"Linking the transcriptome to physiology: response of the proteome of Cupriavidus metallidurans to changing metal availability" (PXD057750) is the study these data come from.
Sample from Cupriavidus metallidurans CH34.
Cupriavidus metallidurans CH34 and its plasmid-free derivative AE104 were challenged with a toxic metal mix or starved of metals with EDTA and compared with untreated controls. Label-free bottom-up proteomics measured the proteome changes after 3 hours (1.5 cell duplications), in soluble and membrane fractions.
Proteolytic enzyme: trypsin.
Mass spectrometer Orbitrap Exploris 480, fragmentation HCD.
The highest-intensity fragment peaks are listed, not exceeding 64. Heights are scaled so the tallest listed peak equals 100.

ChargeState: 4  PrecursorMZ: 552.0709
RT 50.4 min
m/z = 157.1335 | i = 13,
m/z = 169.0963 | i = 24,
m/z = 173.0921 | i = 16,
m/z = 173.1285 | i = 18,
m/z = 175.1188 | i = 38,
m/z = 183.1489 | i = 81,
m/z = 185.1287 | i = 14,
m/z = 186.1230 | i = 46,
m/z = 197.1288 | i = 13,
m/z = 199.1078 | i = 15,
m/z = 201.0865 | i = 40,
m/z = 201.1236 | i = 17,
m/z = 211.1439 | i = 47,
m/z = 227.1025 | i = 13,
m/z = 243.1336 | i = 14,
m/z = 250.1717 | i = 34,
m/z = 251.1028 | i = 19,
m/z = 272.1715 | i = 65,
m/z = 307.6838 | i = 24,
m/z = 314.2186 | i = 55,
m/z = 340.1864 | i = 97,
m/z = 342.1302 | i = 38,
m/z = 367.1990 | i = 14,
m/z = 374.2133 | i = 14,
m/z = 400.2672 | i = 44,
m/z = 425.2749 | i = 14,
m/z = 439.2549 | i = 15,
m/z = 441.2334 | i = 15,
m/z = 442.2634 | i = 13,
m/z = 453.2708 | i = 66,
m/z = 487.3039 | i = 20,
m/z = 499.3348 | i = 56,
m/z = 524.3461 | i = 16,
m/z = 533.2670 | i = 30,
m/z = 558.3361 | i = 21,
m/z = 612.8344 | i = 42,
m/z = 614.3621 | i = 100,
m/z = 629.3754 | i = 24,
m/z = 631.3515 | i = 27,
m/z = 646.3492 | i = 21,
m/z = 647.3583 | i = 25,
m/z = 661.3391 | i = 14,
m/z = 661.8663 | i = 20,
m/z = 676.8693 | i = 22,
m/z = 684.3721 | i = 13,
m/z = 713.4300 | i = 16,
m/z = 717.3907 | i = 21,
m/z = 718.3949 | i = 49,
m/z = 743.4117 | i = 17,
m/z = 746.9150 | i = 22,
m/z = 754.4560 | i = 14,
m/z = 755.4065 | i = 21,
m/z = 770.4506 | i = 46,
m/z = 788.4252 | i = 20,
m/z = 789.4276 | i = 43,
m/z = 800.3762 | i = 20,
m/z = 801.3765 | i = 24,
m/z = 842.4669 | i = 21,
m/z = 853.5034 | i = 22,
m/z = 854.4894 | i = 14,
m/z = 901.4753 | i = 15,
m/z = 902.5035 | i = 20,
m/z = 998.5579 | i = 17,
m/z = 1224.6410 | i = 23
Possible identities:
- K(cam)KPLETVKPEDLGVDVKPR, 0.65
- (cam)-KKPLETVKPEDLGVDVKPR, 0.20
- something unlisted, 0.15
Protein: Electron transfer flavoprotein subunit beta (etfB, Q1LQF3)
Location: 214-232
Precursor neutral mass: 2204.254 Da
Assignments for the first candidate:
m/z 175.1188: y1+
m/z 250.1717: y4++
m/z 272.1715: y2+
m/z 307.6838: y5++
m/z 314.2186: b2+
m/z 340.1864: internal-PLE
m/z 342.1302: internal-PED
m/z 400.2672: y3+
m/z 441.2334: internal-PLET
m/z 442.2634: y8++
m/z 499.3348: y4+
m/z 524.3461: b4+
m/z 612.8344: y11++
m/z 614.3621: y5+
m/z 631.3515: y17+++
m/z 661.8663: b11++
m/z 676.8693: y12++
m/z 713.4300: y6+
m/z 746.9150: b13++
m/z 754.4560: b6+
m/z 770.4506: y7+
m/z 853.5034: b7+
m/z 998.5579: y9+
m/z 1224.6410: y11+